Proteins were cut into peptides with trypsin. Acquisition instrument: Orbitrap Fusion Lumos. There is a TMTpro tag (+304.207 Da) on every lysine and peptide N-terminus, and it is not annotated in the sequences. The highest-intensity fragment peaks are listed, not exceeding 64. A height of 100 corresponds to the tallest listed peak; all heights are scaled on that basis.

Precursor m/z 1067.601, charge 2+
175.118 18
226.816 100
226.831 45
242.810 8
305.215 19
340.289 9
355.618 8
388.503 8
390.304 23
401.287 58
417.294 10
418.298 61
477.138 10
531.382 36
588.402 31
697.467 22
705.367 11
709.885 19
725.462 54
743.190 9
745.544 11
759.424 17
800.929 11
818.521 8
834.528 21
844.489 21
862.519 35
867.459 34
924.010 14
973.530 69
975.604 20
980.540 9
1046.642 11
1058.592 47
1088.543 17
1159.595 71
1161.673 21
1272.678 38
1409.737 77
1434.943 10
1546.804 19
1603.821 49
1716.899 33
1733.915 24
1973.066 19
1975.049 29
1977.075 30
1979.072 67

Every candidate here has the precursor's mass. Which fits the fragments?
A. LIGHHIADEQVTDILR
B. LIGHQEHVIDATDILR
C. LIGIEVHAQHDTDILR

Option A: LIGHHIADEQVTDILR. The matched b and y ions number 25 for A, 16 for B and 13 for C.

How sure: 99%
Assigned peaks: 175.118 is y(1); 305.215 is whole tag; 390.304 is a(1); 401.287 is y(3); 418.298 is b(1); 531.382 is b(2); 588.402 is b(3); 697.467 is a(4); 705.367 is y(12)^2; 709.885 is b(10)^2; 725.462 is b(4); 759.424 is b(11)^2; 834.528 is a(5); 844.489 is y(7); 862.519 is b(5); 867.459 is b(13)^2; 924.010 is b(14)^2; 973.530 is y(8); 975.604 is b(6); 980.540 is b(15)^2; 1046.642 is b(7); 1058.592 is prec-H2O^2; 1159.595 is y(10); 1161.673 is b(8); 1272.678 is y(11); 1409.737 is y(12); 1546.804 is y(13); 1603.821 is y(14); 1716.899 is y(15); 1733.915 is b(13)